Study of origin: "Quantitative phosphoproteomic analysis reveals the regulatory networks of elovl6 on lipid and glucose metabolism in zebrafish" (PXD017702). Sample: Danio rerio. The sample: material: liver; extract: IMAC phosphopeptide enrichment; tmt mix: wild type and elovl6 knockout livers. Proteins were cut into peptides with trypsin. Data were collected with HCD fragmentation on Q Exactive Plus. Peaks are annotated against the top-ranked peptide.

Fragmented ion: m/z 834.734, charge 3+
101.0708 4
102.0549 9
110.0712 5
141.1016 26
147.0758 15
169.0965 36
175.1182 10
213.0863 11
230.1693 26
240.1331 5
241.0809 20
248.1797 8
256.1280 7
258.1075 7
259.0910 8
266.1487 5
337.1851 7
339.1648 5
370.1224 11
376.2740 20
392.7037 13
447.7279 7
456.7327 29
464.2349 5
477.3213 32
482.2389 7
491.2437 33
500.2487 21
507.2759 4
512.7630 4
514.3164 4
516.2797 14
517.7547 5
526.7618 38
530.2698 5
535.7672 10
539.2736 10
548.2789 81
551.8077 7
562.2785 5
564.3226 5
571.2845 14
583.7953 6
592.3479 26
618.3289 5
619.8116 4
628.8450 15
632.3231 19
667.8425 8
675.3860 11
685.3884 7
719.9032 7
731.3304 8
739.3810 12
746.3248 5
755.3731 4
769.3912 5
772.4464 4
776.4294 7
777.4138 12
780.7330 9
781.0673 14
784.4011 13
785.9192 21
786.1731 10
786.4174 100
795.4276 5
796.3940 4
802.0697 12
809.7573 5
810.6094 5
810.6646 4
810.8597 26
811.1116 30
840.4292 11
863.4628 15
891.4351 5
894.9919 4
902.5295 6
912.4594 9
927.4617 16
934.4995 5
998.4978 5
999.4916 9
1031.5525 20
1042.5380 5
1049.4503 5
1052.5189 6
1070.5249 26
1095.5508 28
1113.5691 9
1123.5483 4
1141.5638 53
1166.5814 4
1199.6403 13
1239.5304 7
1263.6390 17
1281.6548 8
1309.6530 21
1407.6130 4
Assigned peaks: 376.27 is y1 +K[TMT6plex] | 477.32 is y2 +T | 592.35 is y3 +D | 739.38 is y4 +M[Oxidation] | 840.43 is y5 +T | 927.46 is y6 +S | 464.23 is y6²⁺ | 998.50 is y7 +A | 1095.55 is y8 +P | 548.28 is y8²⁺ | 1166.58 is y9 +A | 583.80 is y9²⁺ | 1263.64 is y10 +P | 632.32 is y10²⁺ | 667.84 is y11²⁺ +A | 1239.53 is b9 | 675.39 is y4-CH4SO | 776.43 is y5-CH4SO | 863.46 is y6-CH4SO | 934.50 is y7-CH4SO | 491.24 is y7-NH3²⁺ | 1031.55 is y8-CH4SO | 516.28 is y8-CH4SO²⁺ | 539.27 is y8-H2O²⁺ | 1199.64 is y10-CH4SO | 241.08 is b2-H3PO4 | 370.12 is b3-H3PO4 | 784.40 is b5-H3PO4 | 392.70 is b5-H3PO4²⁺ | 912.46 is b6-H3PO4 | 456.73 is b6-H3PO4²⁺ | 999.49 is b7-H3PO4 | 500.25 is b7-H3PO4²⁺ | 1070.52 is b8-H3PO4 | 535.77 is b8-H3PO4²⁺ | 1141.56 is b9-H3PO4 | 571.28 is b9-H3PO4²⁺ | 619.81 is b10-H3PO4²⁺ | 1309.65 is b11-H3PO4 | 802.07 is prec-H3PO4³⁺ | 141.10 is AP-CO internal | 169.10 is AP internal | 240.13 is AAP internal | 256.13 is PAS internal | 259.09 is EE internal | 266.15 is PAP internal | 337.19 is APAP internal | 101.07 is immonium Q | 102.05 is immonium E | 230.17 is intact tag
Best match: [Acetyl]-S[Phospho]EEGK[TMT6plex]QSAAPAPASTM[Oxidation]DTK[TMT6plex] (prob. 99%)
Molecular formula: C95[13C]8H171N24[15N]2O41PS; Calculated mass: 2501.1762 Da; Explained intensity: 62%; Taxon: Danio rerio; Neutral mass: 2501.180 Da